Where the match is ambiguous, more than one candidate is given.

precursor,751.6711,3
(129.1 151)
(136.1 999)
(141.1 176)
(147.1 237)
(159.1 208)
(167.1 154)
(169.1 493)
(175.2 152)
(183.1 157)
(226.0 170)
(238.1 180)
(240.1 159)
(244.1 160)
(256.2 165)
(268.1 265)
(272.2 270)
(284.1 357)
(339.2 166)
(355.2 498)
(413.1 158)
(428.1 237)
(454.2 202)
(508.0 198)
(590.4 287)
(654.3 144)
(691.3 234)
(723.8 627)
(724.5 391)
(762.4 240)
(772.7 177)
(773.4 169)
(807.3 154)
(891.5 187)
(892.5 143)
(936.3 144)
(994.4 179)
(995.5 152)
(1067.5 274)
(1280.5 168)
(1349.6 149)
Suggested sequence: DAPAVPSAPPS(+79.97)YEEATSGEGLK
Confidence in the match: 0.95
Modified residues: phosphorylation on S11
Calculated monoisotopic mass: 2251.9886 Da
Error: +1.3 ppm
Explained intensity: 51%
Backbone bonds with an ion: 8 of 21
Source protein: Protein lifeguard 2 (Faim2, Q8K097)
Location: 28-49
Taxon: Mus musculus
Measured neutral mass: 2251.991 Da
Fragment ions: 129.1 y1-H2O, 136.1 immonium Y, 147.1 y1, 159.1 a2 or y3++, 169.1 b2-H2O, 256.2 a3, 284.1 b3, 355.2 b4, 454.2 b5, 590.4 y6, 691.3 y7 or b8-H2O, 724.5 y13++, 762.4 y8, 772.7 y14++ or b15-H2O++, 891.5 y9, 1349.6 y13-H3PO4

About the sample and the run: The sample comes from Mus musculus. Acquisition was done on Orbitrap Fusion Lumos. Fragments were measured at unit resolution, so match them within 0.5 m/z.